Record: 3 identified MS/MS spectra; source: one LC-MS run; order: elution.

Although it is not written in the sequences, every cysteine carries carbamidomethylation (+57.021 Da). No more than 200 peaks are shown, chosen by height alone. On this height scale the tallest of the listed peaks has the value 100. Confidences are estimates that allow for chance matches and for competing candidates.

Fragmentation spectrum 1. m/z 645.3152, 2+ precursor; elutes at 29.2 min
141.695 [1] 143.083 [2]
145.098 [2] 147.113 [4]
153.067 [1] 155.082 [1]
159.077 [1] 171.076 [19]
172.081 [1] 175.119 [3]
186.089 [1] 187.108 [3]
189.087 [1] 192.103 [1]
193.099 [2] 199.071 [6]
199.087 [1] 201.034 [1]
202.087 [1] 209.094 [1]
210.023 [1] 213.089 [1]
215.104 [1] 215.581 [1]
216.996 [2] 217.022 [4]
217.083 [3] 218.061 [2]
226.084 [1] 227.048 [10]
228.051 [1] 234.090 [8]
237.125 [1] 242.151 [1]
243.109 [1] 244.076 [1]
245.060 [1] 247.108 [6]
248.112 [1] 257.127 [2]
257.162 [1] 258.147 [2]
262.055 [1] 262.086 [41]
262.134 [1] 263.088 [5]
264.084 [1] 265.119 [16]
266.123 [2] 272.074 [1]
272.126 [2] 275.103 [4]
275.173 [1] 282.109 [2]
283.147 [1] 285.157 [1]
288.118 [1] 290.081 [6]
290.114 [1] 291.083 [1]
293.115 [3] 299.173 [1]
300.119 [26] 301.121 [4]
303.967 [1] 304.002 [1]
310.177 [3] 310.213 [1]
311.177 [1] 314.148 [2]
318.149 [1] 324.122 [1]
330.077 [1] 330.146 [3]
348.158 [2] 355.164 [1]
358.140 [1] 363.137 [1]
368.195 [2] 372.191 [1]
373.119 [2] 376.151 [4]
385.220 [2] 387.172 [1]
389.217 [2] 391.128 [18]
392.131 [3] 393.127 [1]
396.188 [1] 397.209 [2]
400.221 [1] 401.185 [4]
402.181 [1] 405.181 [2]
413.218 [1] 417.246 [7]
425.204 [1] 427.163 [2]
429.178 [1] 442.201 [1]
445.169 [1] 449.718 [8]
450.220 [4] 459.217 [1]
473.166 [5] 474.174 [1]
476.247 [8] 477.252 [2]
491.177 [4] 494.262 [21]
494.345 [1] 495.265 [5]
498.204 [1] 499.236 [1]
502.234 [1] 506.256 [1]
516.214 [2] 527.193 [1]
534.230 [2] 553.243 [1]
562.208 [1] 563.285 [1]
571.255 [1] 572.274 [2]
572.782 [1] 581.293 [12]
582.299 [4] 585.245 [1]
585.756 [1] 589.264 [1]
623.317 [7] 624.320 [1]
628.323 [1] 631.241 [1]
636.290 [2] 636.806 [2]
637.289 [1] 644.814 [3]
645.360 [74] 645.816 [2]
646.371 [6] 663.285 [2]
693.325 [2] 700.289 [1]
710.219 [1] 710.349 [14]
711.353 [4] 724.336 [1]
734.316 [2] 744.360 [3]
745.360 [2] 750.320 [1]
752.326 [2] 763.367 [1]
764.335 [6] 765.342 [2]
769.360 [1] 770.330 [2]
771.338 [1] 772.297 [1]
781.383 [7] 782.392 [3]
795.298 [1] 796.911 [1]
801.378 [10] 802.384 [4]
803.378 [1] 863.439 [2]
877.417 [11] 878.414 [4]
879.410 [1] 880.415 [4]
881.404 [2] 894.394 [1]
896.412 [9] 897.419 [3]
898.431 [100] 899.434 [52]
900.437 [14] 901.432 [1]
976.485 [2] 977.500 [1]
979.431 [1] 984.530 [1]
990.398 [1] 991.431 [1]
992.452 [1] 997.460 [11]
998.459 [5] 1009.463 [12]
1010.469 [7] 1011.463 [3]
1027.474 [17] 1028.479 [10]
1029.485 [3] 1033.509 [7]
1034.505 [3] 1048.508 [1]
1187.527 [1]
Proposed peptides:
* AGQGVLTEEEEK	0.90
Monoisotopic mass: 1288.6147 Da; Bond coverage: 7 of 11; From protein: Secretogranin-1 (CHGB, P23389); Taxon: Bos taurus; Neutral mass: 1288.616 Da
Peak assignments: y1 = 147.113, b3 = 257.127, y2-H2O = 258.147, b4 = 314.148, a5 = 385.220, b5-NH3 = 396.188, b5 = 413.218, y10-H2O++ = 572.274, y10-NH3++ = 572.782, y10++ = 581.293, p-NH3++ = 636.806, y5 = 663.285, y6 = 764.335, y6 M+1 = 765.342, y7 = 877.417, y7 M+1 = 878.414, y7 M+2 = 879.410, y8 = 976.485, b10-NH3 = 997.460, b10-NH3 M+1 = 998.459, y9 = 1033.509, y9 M+1 = 1034.505
Further peaks fit a co-eluting peptide: TCEPGYSPSYK (2+), giving b2 = 262.086, y2 = 310.177, b3 = 391.128, y3 = 397.209, y4 = 494.262, y6 = 744.360, b7 = 795.298, y7 = 801.378, y8 = 898.431, y9 = 1027.474

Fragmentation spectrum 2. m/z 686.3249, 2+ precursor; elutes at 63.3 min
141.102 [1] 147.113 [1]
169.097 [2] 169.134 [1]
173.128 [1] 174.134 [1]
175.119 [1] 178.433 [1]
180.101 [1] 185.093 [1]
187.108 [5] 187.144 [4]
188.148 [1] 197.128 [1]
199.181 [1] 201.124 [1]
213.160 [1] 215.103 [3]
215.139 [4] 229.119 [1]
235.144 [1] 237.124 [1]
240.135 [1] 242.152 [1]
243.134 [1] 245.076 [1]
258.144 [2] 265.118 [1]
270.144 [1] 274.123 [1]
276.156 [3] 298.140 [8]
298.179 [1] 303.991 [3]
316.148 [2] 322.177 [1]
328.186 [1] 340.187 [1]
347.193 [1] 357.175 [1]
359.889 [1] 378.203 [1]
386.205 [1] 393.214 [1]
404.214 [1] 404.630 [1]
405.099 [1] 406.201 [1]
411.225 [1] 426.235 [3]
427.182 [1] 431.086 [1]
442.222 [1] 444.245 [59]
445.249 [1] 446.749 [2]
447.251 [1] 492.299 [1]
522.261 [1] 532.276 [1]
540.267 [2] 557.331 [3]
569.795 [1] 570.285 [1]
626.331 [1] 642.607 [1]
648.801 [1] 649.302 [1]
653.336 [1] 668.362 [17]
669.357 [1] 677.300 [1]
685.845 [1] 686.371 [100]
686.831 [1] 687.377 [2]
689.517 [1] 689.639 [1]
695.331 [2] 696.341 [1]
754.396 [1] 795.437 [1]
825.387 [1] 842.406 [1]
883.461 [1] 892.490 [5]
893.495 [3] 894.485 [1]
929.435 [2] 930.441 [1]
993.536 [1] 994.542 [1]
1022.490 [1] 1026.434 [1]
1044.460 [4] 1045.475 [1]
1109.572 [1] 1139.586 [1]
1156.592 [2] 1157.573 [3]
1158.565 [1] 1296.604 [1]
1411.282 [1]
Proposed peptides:
* DVIDSFYQEQK	0.90
Monoisotopic mass: 1370.6354 Da; Bond coverage: 8 of 10; From protein: Long-chain-fatty-acid--CoA ligase ACSBG1 (ACSBG1, Q2KHW5); Taxon: Bos taurus; Neutral mass: 1370.635 Da
Peak assignments: y1 = 147.113, a2 = 187.108, b2 = 215.103, y2-NH3 = 258.144, b3 = 328.186, y3-H2O = 386.205, y3 = 404.214, y4 = 532.276, y5 = 695.331, y5 M+1 = 696.341, y6-NH3 = 825.387, y6 = 842.406, y7 = 929.435, y7 M+1 = 930.441, y8 = 1044.460
Further peaks fit a co-eluting peptide: TIYTPGSTVLYR (2+), giving y1 = 175.119, b2 = 215.139, b3 = 378.203, y7 = 795.437, y8 = 892.490, y9 = 993.536

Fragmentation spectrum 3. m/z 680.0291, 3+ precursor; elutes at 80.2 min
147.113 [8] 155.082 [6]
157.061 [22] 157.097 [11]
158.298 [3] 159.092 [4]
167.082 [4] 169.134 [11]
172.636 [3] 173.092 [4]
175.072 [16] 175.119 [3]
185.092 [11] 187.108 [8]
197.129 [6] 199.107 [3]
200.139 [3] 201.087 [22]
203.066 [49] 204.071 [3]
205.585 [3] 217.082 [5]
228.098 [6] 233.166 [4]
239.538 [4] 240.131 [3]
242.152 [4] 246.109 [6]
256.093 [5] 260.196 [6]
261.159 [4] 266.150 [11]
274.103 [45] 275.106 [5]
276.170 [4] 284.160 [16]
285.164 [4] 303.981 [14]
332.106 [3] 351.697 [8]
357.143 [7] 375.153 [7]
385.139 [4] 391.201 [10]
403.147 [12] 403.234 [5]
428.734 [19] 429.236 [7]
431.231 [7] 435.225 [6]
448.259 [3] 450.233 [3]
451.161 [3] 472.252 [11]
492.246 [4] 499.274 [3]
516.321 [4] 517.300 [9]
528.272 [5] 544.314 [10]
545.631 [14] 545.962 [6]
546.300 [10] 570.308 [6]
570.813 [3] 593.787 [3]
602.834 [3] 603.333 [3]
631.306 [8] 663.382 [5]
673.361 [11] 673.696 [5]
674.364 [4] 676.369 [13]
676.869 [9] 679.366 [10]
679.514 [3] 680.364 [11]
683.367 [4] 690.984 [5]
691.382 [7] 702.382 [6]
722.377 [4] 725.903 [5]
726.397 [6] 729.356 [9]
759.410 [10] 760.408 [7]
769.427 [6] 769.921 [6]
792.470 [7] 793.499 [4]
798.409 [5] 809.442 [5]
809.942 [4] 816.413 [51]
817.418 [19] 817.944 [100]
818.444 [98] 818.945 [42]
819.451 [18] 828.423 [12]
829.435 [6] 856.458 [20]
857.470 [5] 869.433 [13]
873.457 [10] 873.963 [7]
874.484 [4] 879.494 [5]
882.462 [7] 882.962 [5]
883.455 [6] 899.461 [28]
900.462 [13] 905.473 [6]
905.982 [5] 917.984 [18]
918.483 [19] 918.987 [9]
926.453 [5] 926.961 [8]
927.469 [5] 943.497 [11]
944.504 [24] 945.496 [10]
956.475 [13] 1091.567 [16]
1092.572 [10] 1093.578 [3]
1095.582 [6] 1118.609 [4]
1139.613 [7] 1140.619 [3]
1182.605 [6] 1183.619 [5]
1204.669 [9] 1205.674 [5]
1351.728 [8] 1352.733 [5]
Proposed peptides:
* KDEWGLVAPVSPGPLTPM(+15.99)K	0.99
Monoisotopic mass: 2037.0605 Da; Bond coverage: 10 of 18; From protein: Microtubule-associated protein (MAP2, F1MEW3); Taxon: Bos taurus; Neutral mass: 2037.065 Da
Peak assignments: y1 = 147.113, imm(W) = 159.092, y6++ = 351.697, y3 = 391.201, y8++ = 428.734, y8++ M+1 = 429.236, b8++ = 450.233, y9++ = 472.252, y4 = 492.246, y11++ = 570.308, y11++ M+1 = 570.813, y6 = 702.382, b6 = 729.356, y7 = 759.410, y7 M+1 = 760.408, b7 = 828.423, y8 = 856.458, y9-CH4SO = 879.494, b8 = 899.461, b8 M+1 = 900.462, y9-NH3 = 926.453, y9 = 943.497, b10 = 1095.582, y11 = 1139.613, y11 M+1 = 1140.619, b11 = 1182.605

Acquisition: The sample analysed here came from Bos taurus. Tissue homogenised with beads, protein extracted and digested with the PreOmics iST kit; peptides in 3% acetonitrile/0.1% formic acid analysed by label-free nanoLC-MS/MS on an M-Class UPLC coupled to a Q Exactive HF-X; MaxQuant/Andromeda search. Sample details: material: hypothalamic arcuate nucleus. The digestion used trypsin. Precursors were fragmented using HCD.